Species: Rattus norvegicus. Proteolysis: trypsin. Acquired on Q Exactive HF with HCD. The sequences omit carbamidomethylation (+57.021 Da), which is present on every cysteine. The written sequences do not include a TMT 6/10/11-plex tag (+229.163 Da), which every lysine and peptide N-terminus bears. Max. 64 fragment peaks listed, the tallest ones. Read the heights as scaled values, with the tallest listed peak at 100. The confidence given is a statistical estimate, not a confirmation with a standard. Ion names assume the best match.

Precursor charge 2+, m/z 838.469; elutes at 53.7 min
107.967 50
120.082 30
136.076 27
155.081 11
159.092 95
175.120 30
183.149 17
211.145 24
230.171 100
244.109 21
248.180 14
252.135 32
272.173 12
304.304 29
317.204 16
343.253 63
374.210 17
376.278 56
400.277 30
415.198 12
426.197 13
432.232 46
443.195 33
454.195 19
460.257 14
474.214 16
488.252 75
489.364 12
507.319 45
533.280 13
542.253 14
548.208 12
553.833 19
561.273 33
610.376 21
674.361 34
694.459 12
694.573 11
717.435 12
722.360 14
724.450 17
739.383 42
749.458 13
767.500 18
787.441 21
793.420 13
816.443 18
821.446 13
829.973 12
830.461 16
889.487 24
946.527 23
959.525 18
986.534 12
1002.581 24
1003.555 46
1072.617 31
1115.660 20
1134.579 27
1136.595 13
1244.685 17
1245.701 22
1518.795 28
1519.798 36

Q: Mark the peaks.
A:
- y(1), 175.12
- y(8), 889.49
- y(9), 1002.58
- y(10), 1115.66
- y(11), 1244.69
- b(1), 317.20
- b(2), 432.23
- b(3), 561.27
- b(4), 674.36
- b(5), 787.44
- b(7), 959.53
- b(8), 1072.62
- y(4)-17, 474.21
- b(2)-17, 415.20
- a(3), 533.28
- cleaved tag, 230.17

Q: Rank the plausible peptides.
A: SN[+0.9840]EILTAIIQGMR
Confidence in the match: very high, 99%

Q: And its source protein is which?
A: Importin subunit beta-1 (Kpnb1, P52296), residues 169 to 181.

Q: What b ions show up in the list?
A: b1, b2, b3, b4, b5, b7 and b8.